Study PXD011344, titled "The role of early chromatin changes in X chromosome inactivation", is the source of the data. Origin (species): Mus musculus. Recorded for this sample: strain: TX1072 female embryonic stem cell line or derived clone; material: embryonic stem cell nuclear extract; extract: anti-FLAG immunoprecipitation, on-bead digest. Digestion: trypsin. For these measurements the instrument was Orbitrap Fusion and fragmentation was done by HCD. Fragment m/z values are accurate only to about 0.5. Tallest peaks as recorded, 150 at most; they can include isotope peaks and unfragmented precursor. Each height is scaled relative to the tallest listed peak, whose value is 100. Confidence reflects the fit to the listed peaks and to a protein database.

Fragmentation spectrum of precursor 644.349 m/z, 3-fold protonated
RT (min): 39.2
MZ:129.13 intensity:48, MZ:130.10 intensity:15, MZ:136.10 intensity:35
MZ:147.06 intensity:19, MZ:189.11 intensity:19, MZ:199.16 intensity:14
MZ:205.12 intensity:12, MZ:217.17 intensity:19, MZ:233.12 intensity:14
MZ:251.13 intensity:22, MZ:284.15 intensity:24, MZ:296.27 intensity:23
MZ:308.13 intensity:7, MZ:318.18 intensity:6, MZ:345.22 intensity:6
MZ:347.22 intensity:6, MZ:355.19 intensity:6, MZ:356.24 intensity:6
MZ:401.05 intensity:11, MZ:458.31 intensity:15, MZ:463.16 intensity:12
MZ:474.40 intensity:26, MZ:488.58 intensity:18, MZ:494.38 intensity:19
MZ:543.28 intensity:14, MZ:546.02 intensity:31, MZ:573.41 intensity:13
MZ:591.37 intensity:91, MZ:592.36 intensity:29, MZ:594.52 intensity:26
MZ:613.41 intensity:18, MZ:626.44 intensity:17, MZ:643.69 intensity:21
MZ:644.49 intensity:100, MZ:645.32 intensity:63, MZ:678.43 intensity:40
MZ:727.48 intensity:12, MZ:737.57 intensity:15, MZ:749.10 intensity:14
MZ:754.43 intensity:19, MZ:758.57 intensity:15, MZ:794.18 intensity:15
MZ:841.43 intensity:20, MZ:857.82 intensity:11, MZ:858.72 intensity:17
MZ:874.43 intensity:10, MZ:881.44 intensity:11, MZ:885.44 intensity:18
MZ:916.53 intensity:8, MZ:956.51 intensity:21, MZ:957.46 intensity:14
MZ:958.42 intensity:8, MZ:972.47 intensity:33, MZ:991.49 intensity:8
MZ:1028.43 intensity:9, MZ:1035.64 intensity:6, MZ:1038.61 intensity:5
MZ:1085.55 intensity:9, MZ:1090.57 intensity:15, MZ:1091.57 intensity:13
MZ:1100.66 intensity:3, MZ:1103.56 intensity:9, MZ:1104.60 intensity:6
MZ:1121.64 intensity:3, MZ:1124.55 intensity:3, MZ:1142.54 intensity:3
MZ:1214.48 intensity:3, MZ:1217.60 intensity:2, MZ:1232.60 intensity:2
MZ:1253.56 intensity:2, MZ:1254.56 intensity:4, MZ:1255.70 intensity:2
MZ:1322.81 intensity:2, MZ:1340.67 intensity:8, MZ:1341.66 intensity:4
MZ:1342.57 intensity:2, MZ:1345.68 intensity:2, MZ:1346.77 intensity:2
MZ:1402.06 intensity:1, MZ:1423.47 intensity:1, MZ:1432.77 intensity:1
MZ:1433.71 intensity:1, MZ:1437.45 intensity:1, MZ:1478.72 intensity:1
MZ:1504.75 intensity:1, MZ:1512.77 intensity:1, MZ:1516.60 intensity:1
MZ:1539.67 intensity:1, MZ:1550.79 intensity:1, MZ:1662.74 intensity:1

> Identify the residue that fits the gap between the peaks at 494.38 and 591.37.
Taking the difference yields 96.99, in agreement with proline (P), residue mass 97.05.

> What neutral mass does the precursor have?
Evaluating 3 × (m/z − 1.00728) gives 1930.025 Da.

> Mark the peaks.
129.13 -> y1-H2O, 136.10 -> immonium Y, 147.06 -> y1, 189.11 -> a2, 199.16 -> y3²⁺ or b2-H2O, 217.17 -> b2, 284.15 -> y2, 296.27 -> y5²⁺, 345.22 -> b3, 458.31 -> b4, 488.58 -> b8²⁺, 494.38 -> y4, 543.28 -> y9-H2O²⁺, 546.02 -> b9²⁺, 573.41 -> y5-H2O, 591.37 -> y5, 592.36 -> y5+i, 678.43 -> y6, 737.57 -> y12²⁺, 794.18 -> y13²⁺, 841.43 -> y7, 857.82 -> y14²⁺, 956.51 -> y8, 957.46 -> y8+i, 1085.55 -> y9-H2O, 1090.57 -> b9, 1091.57 -> b9+i, 1103.56 -> y9, 1104.60 -> y9+i, 1253.56 -> b10, 1322.81 -> b11-H2O, 1340.67 -> b11, 1341.66 -> b11+i, 1345.68 -> y11, 1346.77 -> y11+i

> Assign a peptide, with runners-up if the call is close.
{"SEKLKELFDYSPPLHK": "confident"}

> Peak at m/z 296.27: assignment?
m/z 296.27, ion y5²⁺, the last 5 residues (PPLHK), charge 2+.

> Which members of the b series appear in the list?
b2, b3, b4, b8, b9, b10 and b11.

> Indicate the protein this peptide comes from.
Bcl-2-associated transcription factor 1 (Bclaf1, Q8K019), residues 500 to 515.